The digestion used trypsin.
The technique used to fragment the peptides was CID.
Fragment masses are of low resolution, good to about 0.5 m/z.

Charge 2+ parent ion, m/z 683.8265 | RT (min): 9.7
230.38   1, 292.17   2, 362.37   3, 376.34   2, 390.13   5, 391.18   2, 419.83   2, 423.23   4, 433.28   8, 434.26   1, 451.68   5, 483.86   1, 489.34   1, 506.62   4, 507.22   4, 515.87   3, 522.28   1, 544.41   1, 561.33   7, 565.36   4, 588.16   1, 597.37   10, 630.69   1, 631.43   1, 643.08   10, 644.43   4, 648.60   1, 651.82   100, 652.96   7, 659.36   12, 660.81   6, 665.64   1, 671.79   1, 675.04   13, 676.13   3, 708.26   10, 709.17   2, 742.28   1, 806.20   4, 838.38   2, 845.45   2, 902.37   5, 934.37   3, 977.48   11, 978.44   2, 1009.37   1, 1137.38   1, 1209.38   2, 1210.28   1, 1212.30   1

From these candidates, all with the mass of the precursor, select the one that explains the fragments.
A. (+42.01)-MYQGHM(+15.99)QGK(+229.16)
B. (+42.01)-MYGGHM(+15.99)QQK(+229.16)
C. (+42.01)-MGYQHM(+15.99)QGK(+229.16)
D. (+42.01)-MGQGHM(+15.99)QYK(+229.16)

Choose A, (+42.01)-MYQGHM(+15.99)QGK(+229.16). Matched b and y ions by option: 14 for A, 5 for B, 11 for C and 2 for D.

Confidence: near certain
Fragment assignments:
423.23	y5^2+
433.28	y2
434.26	y2 iso1
451.68	y6^2+
515.87	y7^2+
561.33	y3
597.37	y8^2+
659.36	b5
675.04	parent-H2O^2+
708.26	y4
709.17	y4 iso1
806.20	b6
902.37	y6
934.37	b7